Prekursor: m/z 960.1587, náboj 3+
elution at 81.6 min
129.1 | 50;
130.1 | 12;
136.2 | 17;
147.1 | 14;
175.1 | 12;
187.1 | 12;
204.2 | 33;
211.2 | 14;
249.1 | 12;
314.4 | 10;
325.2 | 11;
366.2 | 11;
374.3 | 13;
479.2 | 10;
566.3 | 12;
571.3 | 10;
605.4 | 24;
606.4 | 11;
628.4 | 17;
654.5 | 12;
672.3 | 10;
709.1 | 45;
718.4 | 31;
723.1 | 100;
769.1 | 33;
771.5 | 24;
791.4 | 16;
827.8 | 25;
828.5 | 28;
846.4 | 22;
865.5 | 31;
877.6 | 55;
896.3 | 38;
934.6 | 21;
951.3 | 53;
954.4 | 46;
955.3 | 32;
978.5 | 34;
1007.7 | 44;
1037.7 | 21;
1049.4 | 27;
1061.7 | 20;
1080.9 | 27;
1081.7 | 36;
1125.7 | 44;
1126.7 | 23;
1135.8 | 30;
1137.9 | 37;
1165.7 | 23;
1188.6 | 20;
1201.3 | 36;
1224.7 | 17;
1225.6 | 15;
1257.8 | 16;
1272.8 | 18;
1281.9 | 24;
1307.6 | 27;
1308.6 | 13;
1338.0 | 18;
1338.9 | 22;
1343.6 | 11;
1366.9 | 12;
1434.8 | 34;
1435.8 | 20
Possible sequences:
1. RKENGWYDEEHPLVFLFLGSSGIGK, probability 99%
Mods: none; Formula: C133H196N34O38; Precursor mass error: +3.2 ppm; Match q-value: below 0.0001; Protein's organism: Mus musculus; Observed mass: 2877.454 Da; Residues whose order the peaks leave open: R1-Y7, P12-L13, G19-S21
Peak identities:
129.1 → a1 or y1-H2O
136.2 → immonium Y
147.1 → y1
187.1 → y2-NH3
204.2 → y2
374.3 → y4
605.4 → y7
606.4 → y7 iso1
654.5 → b10²⁺
672.3 → b16³⁺
709.1 → y14-H2O²⁺
718.4 → y8
723.1 → b11²⁺
771.5 → b6 or b12²⁺
827.8 → b13²⁺
865.5 → y9
877.6 → b14²⁺
934.6 → b7
951.3 → b15²⁺
954.4 → p-H2O³⁺
978.5 → y10
1007.7 → b16²⁺
1049.4 → b8
1125.7 → y11
1126.7 → y11 iso1
1137.9 → b18²⁺
1224.7 → y12
1225.6 → y12 iso1
1272.8 → b22-H2O²⁺
1281.9 → b22²⁺
1307.6 → b10
1308.6 → b10 iso1
1366.9 → b24²⁺
1434.8 → y14
1435.8 → y14 iso1

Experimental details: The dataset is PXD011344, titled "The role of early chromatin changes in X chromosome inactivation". The biological material was derived from Mus musculus. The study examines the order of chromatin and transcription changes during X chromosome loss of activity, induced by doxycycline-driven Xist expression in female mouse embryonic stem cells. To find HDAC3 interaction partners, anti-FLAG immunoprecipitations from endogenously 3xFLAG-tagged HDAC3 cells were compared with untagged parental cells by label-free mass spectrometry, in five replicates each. Conditions of this sample: strain: TX1072 female embryonic stem cell line or derived clone; material: embryonic stem cell nuclear extract; extract: anti-FLAG immunoprecipitation, on-bead digest. Digestion protease: trypsin. Fragmentation was carried out by HCD, with Orbitrap Fusion as the instrument. Expect fragment mass errors of up to 0.5 m/z.